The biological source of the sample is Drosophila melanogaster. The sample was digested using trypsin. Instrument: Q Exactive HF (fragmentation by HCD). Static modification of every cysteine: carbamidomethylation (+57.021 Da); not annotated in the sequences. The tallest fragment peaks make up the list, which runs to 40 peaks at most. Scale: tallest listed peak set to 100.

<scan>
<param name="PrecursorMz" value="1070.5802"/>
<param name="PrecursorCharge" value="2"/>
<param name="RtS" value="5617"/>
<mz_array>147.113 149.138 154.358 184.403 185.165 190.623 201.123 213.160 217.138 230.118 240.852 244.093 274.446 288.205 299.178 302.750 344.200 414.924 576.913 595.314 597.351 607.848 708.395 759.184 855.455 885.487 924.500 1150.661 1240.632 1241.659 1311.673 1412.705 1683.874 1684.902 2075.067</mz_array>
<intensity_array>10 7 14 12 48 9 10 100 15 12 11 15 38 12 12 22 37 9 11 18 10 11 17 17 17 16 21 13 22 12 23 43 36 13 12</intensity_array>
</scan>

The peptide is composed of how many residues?
19 residues in total.

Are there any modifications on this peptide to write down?
No reportable modification.

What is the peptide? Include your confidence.
* IVMIGTLTAAQWFIYDAVK - 0.99

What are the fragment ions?
147.113  y(1)
185.165  a(2)
213.160  b(2)
344.200  b(3)
595.314  y(5)
597.351  b(6)-H2O
708.395  y(6)
855.455  y(7)
1240.632  y(10)
1311.673  y(11)
1412.705  y(12)
1683.874  y(15)

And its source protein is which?
Phosphate carrier protein, mitochondrial (Mpcp1, Q7JUS9), residues 329 to 347.

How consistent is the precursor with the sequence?
Calc. m/z 1070.5792, error +0.9 ppm.

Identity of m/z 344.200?
m/z 344.200, ion b(3), the first 3 residues (IVM), charge 1+.